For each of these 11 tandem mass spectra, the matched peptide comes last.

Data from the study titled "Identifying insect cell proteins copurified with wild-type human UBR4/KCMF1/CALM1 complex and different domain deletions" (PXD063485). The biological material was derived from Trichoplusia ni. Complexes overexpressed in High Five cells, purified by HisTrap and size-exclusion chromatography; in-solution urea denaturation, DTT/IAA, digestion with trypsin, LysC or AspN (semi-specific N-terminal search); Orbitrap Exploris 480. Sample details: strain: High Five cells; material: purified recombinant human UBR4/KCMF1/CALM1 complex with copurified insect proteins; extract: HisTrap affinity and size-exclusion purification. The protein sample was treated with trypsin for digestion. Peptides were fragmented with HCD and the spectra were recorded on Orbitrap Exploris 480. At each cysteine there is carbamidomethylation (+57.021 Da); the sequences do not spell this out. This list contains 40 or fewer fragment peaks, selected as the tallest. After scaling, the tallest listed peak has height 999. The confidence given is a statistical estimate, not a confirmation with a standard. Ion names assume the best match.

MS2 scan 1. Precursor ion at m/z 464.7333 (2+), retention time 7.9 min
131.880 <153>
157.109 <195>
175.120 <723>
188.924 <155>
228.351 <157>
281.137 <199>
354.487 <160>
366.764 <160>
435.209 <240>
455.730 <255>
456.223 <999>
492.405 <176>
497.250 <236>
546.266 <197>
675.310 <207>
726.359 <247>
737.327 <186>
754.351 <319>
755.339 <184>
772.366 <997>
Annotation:
y1-H2O: 157.109
y1: 175.120
precursor-H2O^2: 455.730
precursor-NH3^2: 456.223
b4: 497.250
y4: 546.266
y5: 675.310
a6: 726.359
b6-NH3: 737.327
b6: 754.351
y6-NH3: 755.339
y6: 772.366
Peptide matches: {"RPENQER": "99%"}

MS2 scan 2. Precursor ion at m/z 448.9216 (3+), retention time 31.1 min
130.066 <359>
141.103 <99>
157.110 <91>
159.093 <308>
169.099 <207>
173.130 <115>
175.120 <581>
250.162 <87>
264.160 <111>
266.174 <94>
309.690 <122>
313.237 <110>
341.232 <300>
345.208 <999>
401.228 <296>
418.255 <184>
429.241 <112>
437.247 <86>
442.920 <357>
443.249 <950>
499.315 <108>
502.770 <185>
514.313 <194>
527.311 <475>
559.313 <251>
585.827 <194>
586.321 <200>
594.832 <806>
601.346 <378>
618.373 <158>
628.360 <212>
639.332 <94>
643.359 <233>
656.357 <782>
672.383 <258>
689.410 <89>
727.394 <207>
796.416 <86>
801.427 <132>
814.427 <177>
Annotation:
y1-H2O: 157.110
imm(W): 159.093
y1: 175.120
b4^2: 264.160
y4^2: 266.174
y5^2: 309.690
a3: 313.237
b3: 341.232
y6^2: 345.208
y3-NH3: 401.228
y3: 418.255
precursor-H2O^3: 442.920
precursor-NH3^3: 443.249
a4: 499.315
y8^2: 502.770
y4-NH3: 514.313
b4: 527.311
y9^2: 559.313
b10^2: 585.827
y10-NH3^2: 586.321
y10^2: 594.832
y5-NH3: 601.346
y5: 618.373
a5: 628.360
b5-NH3: 639.332
b5: 656.357
y6-NH3: 672.383
y6: 689.410
b6: 727.394
b7-H2O: 796.416
y7-NH3: 801.427
b7: 814.427
Peptide matches: {"RAIWEASISRR": "99%"}

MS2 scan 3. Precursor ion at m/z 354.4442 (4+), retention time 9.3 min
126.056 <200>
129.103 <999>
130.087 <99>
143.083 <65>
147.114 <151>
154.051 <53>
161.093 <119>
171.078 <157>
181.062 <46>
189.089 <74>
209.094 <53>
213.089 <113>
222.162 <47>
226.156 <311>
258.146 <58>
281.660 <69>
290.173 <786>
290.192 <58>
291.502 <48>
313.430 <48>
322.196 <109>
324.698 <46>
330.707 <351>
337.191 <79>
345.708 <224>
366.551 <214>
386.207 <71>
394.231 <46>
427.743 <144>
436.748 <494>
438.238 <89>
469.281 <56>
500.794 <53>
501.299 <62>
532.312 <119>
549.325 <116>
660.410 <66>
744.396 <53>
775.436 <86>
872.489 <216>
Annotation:
y1-H2O: 129.103
y1-NH3: 130.087
y1: 147.114
a2: 189.089
y2-H2O: 258.146
y7^3: 291.502
y5-NH3^2: 322.196
y5^2: 330.707
y9^3: 366.551
y3-H2O: 386.207
y7-H2O^2: 427.743
y7^2: 436.748
int PKPD: 438.238
int KPDK: 469.281
y8^2: 500.794
y8^2 M+1: 501.299
y4: 532.312
y9^2: 549.325
y5: 660.410
y6: 775.436
y7: 872.489
Peptide matches: {"ESTPKPDKKQEK": "99%"}

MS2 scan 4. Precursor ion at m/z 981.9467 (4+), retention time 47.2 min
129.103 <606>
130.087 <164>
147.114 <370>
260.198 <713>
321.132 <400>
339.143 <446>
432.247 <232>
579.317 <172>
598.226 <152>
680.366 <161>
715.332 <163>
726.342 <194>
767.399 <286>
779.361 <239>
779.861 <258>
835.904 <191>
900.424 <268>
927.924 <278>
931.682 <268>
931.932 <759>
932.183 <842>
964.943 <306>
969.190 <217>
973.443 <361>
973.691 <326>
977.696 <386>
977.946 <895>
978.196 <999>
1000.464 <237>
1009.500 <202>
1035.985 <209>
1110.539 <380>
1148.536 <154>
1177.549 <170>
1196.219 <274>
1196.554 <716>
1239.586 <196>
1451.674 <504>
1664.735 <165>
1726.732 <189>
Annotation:
y1-H2O: 129.103
y1-NH3: 130.087
y1: 147.114
y2: 260.198
b3-H2O: 321.132
b3: 339.143
y4: 432.247
y5: 579.317
b6: 598.226
y6: 680.366
b13^2: 715.332
y13^2: 726.342
y7: 767.399
b14^2: 779.361
b14^2 M+1: 779.861
b15^2: 835.904
b16^2: 900.424
y16^2: 927.924
y33^4: 931.682
y33^4 M+1: 931.932
y33^4 M+2: 932.183
b17^2: 964.943
precursor-NH3^4: 977.696
precursor-NH3^4 M+1: 977.946
precursor-NH3^4 M+2: 978.196
b18^2: 1000.464
y9: 1009.500
b19^2: 1035.985
b21-H2O^2: 1148.536
y32^3: 1196.219
y32^3 M+1: 1196.554
y11: 1239.586
y13: 1451.674
b30-H2O^2: 1664.735
y15: 1726.732
Peptide matches: {"SNHGSDASLRQFEQLEEAAKDCPDETNQSTFGDIK": "99%"}

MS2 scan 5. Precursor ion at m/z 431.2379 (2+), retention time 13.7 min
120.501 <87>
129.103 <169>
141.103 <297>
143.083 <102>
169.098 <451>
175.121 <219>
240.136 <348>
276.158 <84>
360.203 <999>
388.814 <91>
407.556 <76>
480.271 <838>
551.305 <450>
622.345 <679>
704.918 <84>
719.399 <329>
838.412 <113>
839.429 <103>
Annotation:
int AP-CO: 141.103
b2: 143.083
int AP: 169.098
y1: 175.121
b3: 240.136
y5^2: 276.158
y7^2: 360.203
y4: 480.271
y5: 551.305
y6: 622.345
y7: 719.399
Peptide matches: {"AAPAAPHAR": "99%"}

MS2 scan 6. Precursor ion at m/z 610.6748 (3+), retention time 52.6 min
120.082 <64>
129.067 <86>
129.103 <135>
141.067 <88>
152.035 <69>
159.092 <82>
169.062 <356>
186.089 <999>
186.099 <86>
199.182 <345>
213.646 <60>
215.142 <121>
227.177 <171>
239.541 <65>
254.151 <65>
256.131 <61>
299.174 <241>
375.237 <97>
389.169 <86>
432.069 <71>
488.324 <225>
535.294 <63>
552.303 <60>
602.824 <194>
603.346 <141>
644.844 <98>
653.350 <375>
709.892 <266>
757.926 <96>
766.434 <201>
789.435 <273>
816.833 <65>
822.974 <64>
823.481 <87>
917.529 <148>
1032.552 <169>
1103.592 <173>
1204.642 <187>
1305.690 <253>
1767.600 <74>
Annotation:
imm(W): 159.092
b2-NH3: 169.062
b2: 186.089
int II-CO: 199.182
int IT: 215.142
int II: 227.177
b3: 299.174
y3: 375.237
int TTAD: 389.169
y4: 488.324
y9^2: 552.303
y10^2: 602.824
y5: 603.346
y11^2: 653.350
y12^2: 709.892
y13-NH3^2: 757.926
y13^2: 766.434
y6: 789.435
y14^2: 822.974
y14^2 M+1: 823.481
y7: 917.529
y8: 1032.552
y9: 1103.592
y10: 1204.642
y11: 1305.690
Peptide matches: {"GQIIITTADKWDILSR": "99%"}

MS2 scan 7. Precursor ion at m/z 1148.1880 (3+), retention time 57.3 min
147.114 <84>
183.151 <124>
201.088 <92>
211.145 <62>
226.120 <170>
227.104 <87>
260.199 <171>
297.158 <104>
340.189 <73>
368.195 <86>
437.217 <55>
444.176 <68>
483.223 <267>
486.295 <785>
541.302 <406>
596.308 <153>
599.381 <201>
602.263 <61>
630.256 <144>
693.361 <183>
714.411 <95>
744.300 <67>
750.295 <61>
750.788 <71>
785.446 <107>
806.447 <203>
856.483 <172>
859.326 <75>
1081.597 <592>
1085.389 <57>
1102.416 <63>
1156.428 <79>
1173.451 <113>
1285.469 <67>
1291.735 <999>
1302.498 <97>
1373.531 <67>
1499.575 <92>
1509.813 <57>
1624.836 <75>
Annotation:
y1: 147.114
int PL-CO: 183.151
b2: 201.088
int PL: 211.145
int PQ: 226.120
int PE: 227.104
y2: 260.199
int PQA: 297.158
int IPE: 340.189
int PQAA: 368.195
b4: 444.176
int PQAAD: 483.223
y4: 486.295
y10^2: 541.302
int PQAADI: 596.308
y5: 599.381
a5: 602.263
b5: 630.256
y6: 714.411
b6: 744.300
y7: 785.446
y8: 856.483
b7: 859.326
y10: 1081.597
b9-NH3: 1085.389
b9: 1102.416
b10-NH3: 1156.428
b10: 1173.451
b11-NH3: 1285.469
y12: 1291.735
b11: 1302.498
b12: 1373.531
b14-H2O: 1499.575
y14: 1509.813
y15: 1624.836
Peptide matches: {"AEENWNDENAEAGSMAVDSMPLPQAADIPEIK": "99%"}

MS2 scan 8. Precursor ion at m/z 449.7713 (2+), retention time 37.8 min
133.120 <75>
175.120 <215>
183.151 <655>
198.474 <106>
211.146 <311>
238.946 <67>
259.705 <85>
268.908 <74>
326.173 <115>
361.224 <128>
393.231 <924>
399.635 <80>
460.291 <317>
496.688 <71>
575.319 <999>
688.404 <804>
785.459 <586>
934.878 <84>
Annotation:
y1: 175.120
a2: 183.151
b2: 211.146
int PLD: 326.173
y3: 361.224
y7^2: 393.231
y4: 460.291
y5: 575.319
y6: 688.404
y7: 785.459
Peptide matches: {"IPLDVSVR": "99%"}

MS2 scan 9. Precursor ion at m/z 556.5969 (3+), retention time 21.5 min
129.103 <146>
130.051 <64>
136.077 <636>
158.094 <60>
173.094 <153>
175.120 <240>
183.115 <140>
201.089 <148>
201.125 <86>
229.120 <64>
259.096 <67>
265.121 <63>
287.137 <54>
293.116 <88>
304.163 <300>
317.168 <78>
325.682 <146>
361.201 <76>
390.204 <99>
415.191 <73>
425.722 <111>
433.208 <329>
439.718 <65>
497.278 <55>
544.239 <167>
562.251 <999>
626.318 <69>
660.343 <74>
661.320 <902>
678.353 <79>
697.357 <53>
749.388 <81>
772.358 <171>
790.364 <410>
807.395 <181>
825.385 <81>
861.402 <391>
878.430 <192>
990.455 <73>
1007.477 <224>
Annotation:
b2^2: 129.103
imm(Y): 136.077
y1-NH3: 158.094
int EA-CO: 173.094
y1: 175.120
int EA: 201.089
int EV-CO: 201.125
int EV: 229.120
int EE: 259.096
int EY-CO: 265.121
y2-NH3: 287.137
int EY: 293.116
y2: 304.163
y3: 433.208
b7^2: 439.718
b4-H2O: 497.278
y4-H2O: 544.239
y4: 562.251
b5-H2O: 660.343
y5: 661.320
b5: 678.353
y6-H2O: 772.358
y6: 790.364
b6: 807.395
y7: 861.402
b7: 878.430
b8: 1007.477
Peptide matches: {"KKEEYEAEVEEER": "99%"}

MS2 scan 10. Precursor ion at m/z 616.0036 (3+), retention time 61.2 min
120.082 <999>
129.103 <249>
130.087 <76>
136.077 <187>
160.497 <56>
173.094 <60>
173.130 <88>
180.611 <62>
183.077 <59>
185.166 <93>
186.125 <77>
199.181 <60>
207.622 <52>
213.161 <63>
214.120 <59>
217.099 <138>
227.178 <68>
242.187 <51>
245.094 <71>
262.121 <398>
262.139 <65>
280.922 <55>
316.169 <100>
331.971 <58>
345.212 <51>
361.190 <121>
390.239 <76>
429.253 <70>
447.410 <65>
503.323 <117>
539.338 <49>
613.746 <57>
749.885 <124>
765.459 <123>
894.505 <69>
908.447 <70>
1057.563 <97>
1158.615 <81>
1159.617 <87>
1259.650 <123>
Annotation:
imm(F): 120.082
y1-H2O: 129.103
y1-NH3: 130.087
imm(Y): 136.077
int VL-CO: 185.166
int NV-CO: 186.125
int LL-CO: 199.181
int VL: 213.161
int NV: 214.120
int LL: 227.178
int IK: 242.187
b2-NH3: 245.094
b2: 262.121
y2: 262.139
b3: 361.190
y3: 390.239
y4: 503.323
y6: 765.459
y7: 894.505
y8: 1057.563
y9: 1158.615
y9 M+1: 1159.617
y10: 1259.650
Peptide matches: {"FNVLLTTYEYVIKDK": "99%"}

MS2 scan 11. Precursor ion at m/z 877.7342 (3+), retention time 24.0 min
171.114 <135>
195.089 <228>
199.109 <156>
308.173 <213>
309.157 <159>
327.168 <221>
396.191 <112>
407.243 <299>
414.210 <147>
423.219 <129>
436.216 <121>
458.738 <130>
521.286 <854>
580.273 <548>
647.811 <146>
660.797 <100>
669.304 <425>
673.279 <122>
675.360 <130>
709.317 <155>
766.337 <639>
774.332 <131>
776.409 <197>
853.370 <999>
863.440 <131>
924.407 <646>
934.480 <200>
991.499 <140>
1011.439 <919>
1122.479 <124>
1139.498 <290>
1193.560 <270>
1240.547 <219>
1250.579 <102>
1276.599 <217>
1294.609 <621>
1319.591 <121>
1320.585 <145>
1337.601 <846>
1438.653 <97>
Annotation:
int GI: 171.114
b2: 195.089
int TP: 199.109
b3: 308.173
int PTQ-H2O: 309.157
int PTQ: 327.168
b4: 407.243
b9-H2O^2: 423.219
y4: 436.216
b10-H2O^2: 458.738
b5: 521.286
y6: 580.273
b14^2: 647.811
y14-NH3^2: 660.797
y14^2: 669.304
b7: 675.360
y7: 709.317
y8: 766.337
b8: 776.409
y9: 853.370
b9: 863.440
y10: 924.407
b10: 934.480
b11: 991.499
y11: 1011.439
y12-NH3: 1122.479
y12: 1139.498
b13: 1193.560
y13: 1240.547
b14-H2O: 1276.599
b14: 1294.609
y14-H2O: 1319.591
y14-NH3: 1320.585
y14: 1337.601
y15: 1438.653
Peptide matches: {"HGIVNPGTSAGSDTPTQSASGEGSSSSR": "99%"}